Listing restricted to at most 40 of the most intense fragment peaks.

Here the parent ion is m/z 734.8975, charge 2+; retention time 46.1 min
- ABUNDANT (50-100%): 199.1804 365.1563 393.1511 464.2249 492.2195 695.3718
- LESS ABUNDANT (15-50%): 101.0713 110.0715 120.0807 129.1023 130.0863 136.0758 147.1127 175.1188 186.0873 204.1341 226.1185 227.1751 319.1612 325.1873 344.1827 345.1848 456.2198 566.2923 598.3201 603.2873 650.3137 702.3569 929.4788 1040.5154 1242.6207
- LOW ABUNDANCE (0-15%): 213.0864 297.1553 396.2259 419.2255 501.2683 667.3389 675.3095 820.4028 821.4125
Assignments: [(147.1127, "y1"), (204.1341, "y2"), (319.1612, "y3"), (456.2198, "y4"), (603.2873, "y5"), (702.3569, "y6"), (929.4788, "y8"), (1242.6207, "y11"), (227.1751, "b2"), (129.1023, "y1-H2O"), (130.0863, "y1-NH3"), (1040.5154, "y9-NH3"), (199.1804, "a2"), (101.0713, "immonium Q"), (110.0715, "immonium H"), (120.0807, "immonium F")]
Rank 1: IIGQQNIVFHN[+0.9840]GK
Assignment confidence: 99%
Theoretical neutral mass: 1467.7834 Da
Mass error: -2.0 ppm
Intensity explained: 43%
Bonds covered: 8 of 12
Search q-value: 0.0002
Protein match: Protein piwi (piwi, Q9VKM1)
Position in protein: 437-449
Organism: Drosophila melanogaster
Residues whose order the peaks leave open: G3-Q5, N6-I7

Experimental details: In terms of species, the sample is from Drosophila melanogaster. Proteins were proteolysed with trypsin. The mass spectrometer used was Q Exactive, with HCD as the fragmentation method.